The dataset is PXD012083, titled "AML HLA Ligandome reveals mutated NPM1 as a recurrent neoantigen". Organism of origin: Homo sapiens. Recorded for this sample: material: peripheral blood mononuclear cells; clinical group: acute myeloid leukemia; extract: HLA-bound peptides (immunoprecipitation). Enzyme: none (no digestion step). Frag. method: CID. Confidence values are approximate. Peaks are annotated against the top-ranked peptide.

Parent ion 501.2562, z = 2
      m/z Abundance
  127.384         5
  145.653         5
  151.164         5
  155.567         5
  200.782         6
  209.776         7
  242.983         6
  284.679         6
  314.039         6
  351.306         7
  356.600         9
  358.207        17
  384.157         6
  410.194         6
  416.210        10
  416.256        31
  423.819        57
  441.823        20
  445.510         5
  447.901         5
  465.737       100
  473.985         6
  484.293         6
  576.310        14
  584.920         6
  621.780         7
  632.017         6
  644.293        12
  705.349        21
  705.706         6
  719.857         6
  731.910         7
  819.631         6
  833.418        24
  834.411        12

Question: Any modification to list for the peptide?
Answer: The answer is no.

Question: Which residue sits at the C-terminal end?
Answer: The residue is lysine (K).

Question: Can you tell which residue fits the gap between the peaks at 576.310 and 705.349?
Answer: The gap amounts to 129.039; the matching residue is glutamate (E) at residue mass 129.043.

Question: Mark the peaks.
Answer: 358.21 = y3, 576.31 = y5, 705.35 = y6, 833.42 = y8, 465.74 = y9^2, 644.29 = b7

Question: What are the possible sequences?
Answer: APGAEFAPNK, probability 99%

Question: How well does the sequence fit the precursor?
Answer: theoretical_mz=501.2562; error=+0.1 ppm.